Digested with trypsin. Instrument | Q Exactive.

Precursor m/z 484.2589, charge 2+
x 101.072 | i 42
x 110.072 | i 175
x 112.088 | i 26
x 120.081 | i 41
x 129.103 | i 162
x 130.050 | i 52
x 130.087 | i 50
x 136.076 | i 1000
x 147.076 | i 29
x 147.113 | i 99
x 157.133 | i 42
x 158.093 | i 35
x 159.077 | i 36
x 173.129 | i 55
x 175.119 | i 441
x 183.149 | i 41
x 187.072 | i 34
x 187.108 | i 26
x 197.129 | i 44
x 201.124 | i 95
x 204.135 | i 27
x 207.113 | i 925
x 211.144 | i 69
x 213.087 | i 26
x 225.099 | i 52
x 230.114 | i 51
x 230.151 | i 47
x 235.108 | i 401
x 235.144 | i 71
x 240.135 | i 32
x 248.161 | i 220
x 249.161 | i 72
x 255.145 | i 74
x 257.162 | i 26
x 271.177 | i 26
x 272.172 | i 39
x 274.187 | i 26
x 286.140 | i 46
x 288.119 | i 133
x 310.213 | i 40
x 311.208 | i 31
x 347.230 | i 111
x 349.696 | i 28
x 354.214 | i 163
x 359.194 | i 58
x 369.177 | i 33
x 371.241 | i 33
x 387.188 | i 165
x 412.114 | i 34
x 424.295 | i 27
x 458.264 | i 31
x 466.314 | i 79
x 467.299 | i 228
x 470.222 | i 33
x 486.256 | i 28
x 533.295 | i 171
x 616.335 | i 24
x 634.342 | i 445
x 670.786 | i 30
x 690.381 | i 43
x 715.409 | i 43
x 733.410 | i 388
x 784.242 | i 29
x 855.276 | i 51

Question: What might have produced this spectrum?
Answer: AYVTGEVTK (prob. 99%)

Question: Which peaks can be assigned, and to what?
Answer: Imm-Y = 136.076, a2 = 207.113, y6 = 634.342, b2 = 235.108, y7 = 733.410, y2 = 248.161, y5 = 533.295, int VTGE = 387.188, y1-H2O = 129.103, int TGE = 288.119, y3 = 347.230, y1 = 147.113, int VT = 201.124, int VT-CO = 173.129, y1-NH3 = 130.087, y2-H2O = 230.151, int GEV = 286.140, int TG = 159.077, int GE = 187.072, y4-H2O = 458.264, y6-H2O = 616.335

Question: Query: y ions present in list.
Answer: y1, y2, y3, y5, y6 and y7.